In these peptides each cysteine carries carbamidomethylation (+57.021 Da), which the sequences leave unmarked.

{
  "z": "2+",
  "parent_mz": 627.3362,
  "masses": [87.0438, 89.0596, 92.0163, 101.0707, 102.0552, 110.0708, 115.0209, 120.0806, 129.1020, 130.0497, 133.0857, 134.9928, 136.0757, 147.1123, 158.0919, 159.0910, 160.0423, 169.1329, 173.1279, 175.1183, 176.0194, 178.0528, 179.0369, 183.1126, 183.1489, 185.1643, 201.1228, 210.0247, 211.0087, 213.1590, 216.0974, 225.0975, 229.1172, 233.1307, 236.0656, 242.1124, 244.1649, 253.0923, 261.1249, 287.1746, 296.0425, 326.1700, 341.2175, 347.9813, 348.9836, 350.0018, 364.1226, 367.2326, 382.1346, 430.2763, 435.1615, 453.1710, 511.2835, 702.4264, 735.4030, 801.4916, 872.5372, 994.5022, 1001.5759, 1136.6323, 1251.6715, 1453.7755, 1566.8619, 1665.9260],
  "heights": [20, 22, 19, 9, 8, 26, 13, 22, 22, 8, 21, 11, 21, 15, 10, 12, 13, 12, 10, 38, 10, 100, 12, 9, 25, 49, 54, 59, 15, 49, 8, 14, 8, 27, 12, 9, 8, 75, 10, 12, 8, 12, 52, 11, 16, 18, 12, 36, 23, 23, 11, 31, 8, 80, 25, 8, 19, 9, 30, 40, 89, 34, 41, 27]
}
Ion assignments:
175.12 y1
702.43 y6
801.49 y7
872.54 y8
1001.58 y9
253.09 b2
382.13 b3
453.17 b4
158.09 y1-NH3
364.12 b3-H2O
435.16 b4-H2O
225.10 a2
367.23 VPLG internal
102.06 immonium E
110.07 immonium H
120.08 immonium F
Proposed peptides:
* DHEAVPLGIFR (confidence 0.99)
Elemental formula: C57H88N16O16
Bonds covered: 5 of 10
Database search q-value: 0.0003
Protein's organism: Mus musculus
Measured neutral mass: 1252.658 Da
Order not shown by the fragments: D1-H2, P6-F10

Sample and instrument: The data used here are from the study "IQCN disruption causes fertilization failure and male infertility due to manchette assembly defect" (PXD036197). The sample originates from Mus musculus. Sample conditions: strain: C57BL/6J; material: testis; time: 8 weeks of age; extract: calmodulin immunoprecipitation eluate. The enzyme used for digestion was trypsin. The experiment used Q Exactive HF as its mass spectrometer. Peaks come from MaxQuant's processed lists, in which most multiply charged fragments are given as 1+.